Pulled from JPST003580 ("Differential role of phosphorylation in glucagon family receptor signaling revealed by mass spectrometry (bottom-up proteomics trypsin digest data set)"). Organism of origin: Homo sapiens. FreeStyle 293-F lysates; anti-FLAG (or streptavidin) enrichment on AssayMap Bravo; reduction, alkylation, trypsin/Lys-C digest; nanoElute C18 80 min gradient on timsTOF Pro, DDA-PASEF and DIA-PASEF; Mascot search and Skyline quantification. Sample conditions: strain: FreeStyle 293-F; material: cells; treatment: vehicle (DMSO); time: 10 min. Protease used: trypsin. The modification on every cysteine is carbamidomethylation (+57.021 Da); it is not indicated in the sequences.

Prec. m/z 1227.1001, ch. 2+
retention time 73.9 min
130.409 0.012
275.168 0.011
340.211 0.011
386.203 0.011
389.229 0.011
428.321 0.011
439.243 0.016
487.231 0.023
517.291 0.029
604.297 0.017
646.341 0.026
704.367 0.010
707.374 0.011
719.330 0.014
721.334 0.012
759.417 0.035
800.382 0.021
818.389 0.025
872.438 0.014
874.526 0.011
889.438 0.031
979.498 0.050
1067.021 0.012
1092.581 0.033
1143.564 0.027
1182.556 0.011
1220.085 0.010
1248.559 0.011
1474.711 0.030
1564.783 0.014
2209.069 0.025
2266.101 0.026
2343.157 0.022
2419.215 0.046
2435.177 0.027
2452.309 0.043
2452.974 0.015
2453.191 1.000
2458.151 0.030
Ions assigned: 275.168 = y2 +QK | 517.291 = y4 +EL | 646.341 = y5 +E | 759.417 = y6 +L | 979.498 = y8 +GY | 1092.581 = y9 +L | 1564.783 = y13 | 386.203 = b4 | 604.297 = b6 +AF | 719.330 = b7 +D | 818.389 = b8 +V | 889.438 = b9 +A | 1248.559 = b12 +DED | 1474.711 = b14 +IL | 800.382 = b8-H2O | 2453.191 = parent
Peptide: VGQTAFDVADEDILGYLEELQK
Probability correct: 0.99
Error: -6.2 ppm
Intensity explained: 76%
Taxon: Homo sapiens
Measured neutral mass: 2452.186 Da
Order not shown by the fragments: V1-T4, A5-F6, D10-D12, G15-Y16, E19-L20, Q21-K22